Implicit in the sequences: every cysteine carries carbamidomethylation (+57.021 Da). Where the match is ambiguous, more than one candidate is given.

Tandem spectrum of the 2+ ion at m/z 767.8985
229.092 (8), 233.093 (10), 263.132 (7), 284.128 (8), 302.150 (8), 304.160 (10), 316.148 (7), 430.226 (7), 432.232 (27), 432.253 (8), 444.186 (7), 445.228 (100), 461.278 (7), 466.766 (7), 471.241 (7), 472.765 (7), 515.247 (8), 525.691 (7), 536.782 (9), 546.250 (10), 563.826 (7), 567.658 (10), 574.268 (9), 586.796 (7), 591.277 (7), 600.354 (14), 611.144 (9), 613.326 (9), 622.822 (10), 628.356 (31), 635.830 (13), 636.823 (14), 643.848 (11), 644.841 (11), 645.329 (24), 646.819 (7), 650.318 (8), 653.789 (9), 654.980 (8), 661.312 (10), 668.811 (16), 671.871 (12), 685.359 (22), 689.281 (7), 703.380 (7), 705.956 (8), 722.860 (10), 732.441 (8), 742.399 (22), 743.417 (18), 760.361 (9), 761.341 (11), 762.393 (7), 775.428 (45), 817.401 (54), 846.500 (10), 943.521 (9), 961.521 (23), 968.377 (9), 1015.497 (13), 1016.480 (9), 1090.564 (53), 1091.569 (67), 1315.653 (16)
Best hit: RFQPVFVSEPTVE, 99%
Mods: none; Molecular formula: C71H107N17O21; Monoisotopic mass: 1533.7827 Da; Precursor mass error: -0.2 ppm; Bonds covered: 7 of 12; Peptide ends: one end was not made by the enzyme
Annotation: 316.148 (VSE internal); 432.232 (b3); 445.228 (y4); 536.782 (b9-H2O 2+); 574.268 (y5); 628.356 (b5); 635.830 (b11-H2O 2+); 644.841 (b11 2+); 661.312 (y6); 685.359 (b12-H2O 2+); 760.361 (y7); 775.428 (b6); 943.521 (b8-H2O); 961.521 (b8); 1090.564 (b9); 1091.569 (b9 13C)

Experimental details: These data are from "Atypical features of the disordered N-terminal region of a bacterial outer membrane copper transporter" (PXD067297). This one is from Caulobacter vibrioides NA1000. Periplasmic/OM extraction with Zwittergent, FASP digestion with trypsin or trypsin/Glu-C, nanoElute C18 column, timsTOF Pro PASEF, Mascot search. Recorded for this sample: strain: NA1000; medium: PYE. Peptides were generated by digestion with trypsin. The peptides were measured on timsTOF Pro.